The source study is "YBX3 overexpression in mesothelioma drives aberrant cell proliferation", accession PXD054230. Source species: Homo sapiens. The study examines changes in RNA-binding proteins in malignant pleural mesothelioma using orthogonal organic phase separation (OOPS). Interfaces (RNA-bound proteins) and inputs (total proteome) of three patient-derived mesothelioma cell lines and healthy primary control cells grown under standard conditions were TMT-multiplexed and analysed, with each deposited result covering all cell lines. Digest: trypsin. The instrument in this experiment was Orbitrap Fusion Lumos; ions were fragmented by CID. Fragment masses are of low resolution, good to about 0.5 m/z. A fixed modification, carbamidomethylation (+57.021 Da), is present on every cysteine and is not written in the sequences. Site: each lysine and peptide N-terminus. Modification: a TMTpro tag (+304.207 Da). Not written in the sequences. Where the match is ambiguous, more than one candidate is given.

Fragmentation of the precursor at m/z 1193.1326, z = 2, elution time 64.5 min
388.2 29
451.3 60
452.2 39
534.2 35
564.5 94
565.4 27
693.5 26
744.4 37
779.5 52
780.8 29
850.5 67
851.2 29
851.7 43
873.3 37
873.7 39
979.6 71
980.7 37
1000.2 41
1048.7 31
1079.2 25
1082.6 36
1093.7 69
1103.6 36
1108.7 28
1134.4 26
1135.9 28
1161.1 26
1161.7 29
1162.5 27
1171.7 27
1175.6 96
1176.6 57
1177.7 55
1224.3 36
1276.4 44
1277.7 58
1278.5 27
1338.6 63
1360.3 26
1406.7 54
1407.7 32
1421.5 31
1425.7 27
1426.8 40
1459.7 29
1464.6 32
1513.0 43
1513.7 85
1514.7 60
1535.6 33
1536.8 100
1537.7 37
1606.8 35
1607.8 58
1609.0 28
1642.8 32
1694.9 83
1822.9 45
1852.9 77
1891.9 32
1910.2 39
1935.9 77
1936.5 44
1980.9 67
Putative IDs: {"TAGPLESSETEEASQLK": "confident, 99%"}
PTMs: only the fixed ones | Molecular formula: C89[13C]14H171N21[15N]4O38 | Calculated mass: 2384.2568 Da | Share of listed intensity explained: 31% | Backbone bonds with an ion: 11 of 16 | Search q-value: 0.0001 | From protein: Ribosome-binding protein 1 (RRBP1, Q9P2E9)
Ions assigned:
388.2 29 ?
451.3 60 y1
452.2 39 ?
534.2 35 b3
564.5 94 y2
565.4 27 y2 isotope
693.5 26 ?
744.4 37 b5
779.5 52 y4
780.8 29 ?
850.5 67 y5
851.2 29 ?
851.7 43 ?
873.3 37 ?
873.7 39 ?
979.6 71 y6
980.7 37 y6 isotope
1000.2 41 ?
1048.7 31 ?
1079.2 25 ?
1082.6 36 ?
1093.7 69 ?
1103.6 36 ?
1108.7 28 y7
1134.4 26 ?
1135.9 28 ?
1161.1 26 ?
1161.7 29 ?
1162.5 27 ?
1171.7 27 ?
1175.6 96 ?
1176.6 57 ?
1177.7 55 ?
1224.3 36 ?
1276.4 44 ?
1277.7 58 b10
1278.5 27 b10 isotope
1338.6 63 y9
1360.3 26 ?
1406.7 54 b11
1407.7 32 b11 isotope
1421.5 31 ?
1425.7 27 y10
1426.8 40 ?
1459.7 29 ?
1464.6 32 ?
1513.0 43 y11
1513.7 85 ?
1514.7 60 ?
1535.6 33 b12
1536.8 100 ?
1537.7 37 ?
1606.8 35 b13
1607.8 58 ?
1609.0 28 ?
1642.8 32 ?
1694.9 83 ?
1822.9 45 ?
1852.9 77 ?
1891.9 32 ?
1910.2 39 ?
1935.9 77 ?
1936.5 44 ?
1980.9 67 ?